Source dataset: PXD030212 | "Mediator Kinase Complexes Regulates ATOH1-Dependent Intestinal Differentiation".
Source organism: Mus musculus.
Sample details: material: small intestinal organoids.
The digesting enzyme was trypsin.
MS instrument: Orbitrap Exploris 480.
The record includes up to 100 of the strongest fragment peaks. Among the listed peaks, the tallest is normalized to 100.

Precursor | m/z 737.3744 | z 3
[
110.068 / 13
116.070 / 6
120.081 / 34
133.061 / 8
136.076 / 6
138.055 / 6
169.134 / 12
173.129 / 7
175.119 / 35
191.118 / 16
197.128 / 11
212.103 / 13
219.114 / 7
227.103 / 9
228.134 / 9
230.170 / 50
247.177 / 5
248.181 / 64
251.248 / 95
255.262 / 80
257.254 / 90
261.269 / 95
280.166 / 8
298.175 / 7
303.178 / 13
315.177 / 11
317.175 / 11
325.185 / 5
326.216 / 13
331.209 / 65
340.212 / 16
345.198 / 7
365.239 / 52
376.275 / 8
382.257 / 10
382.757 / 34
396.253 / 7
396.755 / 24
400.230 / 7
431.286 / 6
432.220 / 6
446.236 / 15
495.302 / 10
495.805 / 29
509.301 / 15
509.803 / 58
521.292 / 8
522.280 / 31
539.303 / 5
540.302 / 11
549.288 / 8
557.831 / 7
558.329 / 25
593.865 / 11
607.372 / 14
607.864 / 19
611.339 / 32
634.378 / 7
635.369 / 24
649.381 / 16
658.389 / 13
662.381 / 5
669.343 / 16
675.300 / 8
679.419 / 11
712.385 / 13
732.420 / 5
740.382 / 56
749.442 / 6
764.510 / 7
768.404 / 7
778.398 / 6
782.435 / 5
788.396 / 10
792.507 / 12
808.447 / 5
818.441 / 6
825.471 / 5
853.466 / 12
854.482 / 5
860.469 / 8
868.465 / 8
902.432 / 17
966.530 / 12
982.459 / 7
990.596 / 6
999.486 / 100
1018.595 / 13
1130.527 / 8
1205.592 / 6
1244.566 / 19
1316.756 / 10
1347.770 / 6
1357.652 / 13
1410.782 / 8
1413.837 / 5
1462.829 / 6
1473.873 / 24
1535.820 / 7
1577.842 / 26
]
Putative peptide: [TMT6plex]-AFYEILNMPNLNEEQR (almost certain)
Error: -1.2 ppm | Intensity explained: 25% | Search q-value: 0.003 | Source protein: Immunoglobulin G-binding protein A (spa, P38507) | Protein's organism: Staphylococcus aureus | Precursor neutral mass: 2209.101 Da | Order not fixed by the main ion series: A1-Y3, N12-E13
Labelled peaks: 120.081 (F immonium), 136.076 (Y immonium), 175.119 (y1), 230.170 (intact tag), 303.178 (y2), 325.185 (internal PNL), 432.220 (y3), 611.339 (b3), 675.300 (y5), 712.385 (a4), 740.382 (b4), 788.396 (y6), 825.471 (a5), 853.466 (b5), 902.432 (y7), 982.459 (y8-NH3), 999.486 (y8), 1130.527 (y9), 1244.566 (y10), 1357.652 (y11), 1535.820 (b11)